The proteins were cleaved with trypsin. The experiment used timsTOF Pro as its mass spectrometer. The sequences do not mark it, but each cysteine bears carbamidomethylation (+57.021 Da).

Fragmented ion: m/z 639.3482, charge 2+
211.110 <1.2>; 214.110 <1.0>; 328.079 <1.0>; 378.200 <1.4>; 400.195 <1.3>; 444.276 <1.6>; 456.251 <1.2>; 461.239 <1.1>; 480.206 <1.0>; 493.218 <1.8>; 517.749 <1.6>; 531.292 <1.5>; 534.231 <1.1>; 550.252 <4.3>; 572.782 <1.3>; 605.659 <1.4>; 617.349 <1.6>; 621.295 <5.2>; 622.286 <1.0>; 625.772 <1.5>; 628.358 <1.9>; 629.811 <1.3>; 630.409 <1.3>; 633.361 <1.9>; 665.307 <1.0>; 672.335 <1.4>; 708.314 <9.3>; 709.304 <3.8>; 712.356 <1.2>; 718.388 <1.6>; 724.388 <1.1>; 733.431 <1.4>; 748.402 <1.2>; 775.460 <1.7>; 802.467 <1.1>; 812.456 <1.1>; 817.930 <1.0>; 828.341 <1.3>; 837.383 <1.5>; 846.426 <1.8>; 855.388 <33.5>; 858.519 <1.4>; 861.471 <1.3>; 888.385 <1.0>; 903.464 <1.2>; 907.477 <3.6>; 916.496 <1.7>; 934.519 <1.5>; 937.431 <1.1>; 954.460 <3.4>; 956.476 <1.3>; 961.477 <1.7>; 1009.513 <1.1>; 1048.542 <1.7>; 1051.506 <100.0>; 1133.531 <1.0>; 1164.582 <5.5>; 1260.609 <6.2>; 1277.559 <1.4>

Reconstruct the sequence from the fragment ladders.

The precursor ion (m/z 639.3482, charge 2+) has a neutral mass of 1276.682 Da.

With water plus a proton (19.018) as the starting point, the y ladder from the C-terminus reads:
y(n) 378.200: +359.182 = a gap of unknown composition
y(n) 493.218: +115.018 = tentatively D
y(n) 550.252: +57.034 = G
y(n) 621.295: +71.043 = A
y(n) 708.314: +87.019 = S
y(n) 855.388: +147.074 = F
y(n) 954.460: +99.072 = V
y(n) 1051.506: +97.046 = P
y(n) 1164.582: +113.076 = L/I
Whole peptide (MH+) minus the last y ion: 113.11 = L/I

These singly charged ions give only part of the sequence: LLPVFSAG<115.018><359.182>. Mass does not tell L from I, so L stands for either.

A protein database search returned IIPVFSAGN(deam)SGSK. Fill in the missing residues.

N(deam) accounts for the 115.018 gap (calc. 115.027).
SGSK accounts for the 359.182 gap (calc. 359.180).
Calculated mass 1276.666 Da; observed 1276.682 Da.

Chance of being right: 98%
Fragment matches:
y_4: 378.200
y_5: 493.218
y_6: 550.252
y_7: 621.295
y_8: 708.314
y_9: 855.388
y_10: 954.460
y_11: 1051.506
y_12: 1164.582
y_9-18: 837.383
y_10-17: 937.431
y_11-17(2+): 517.749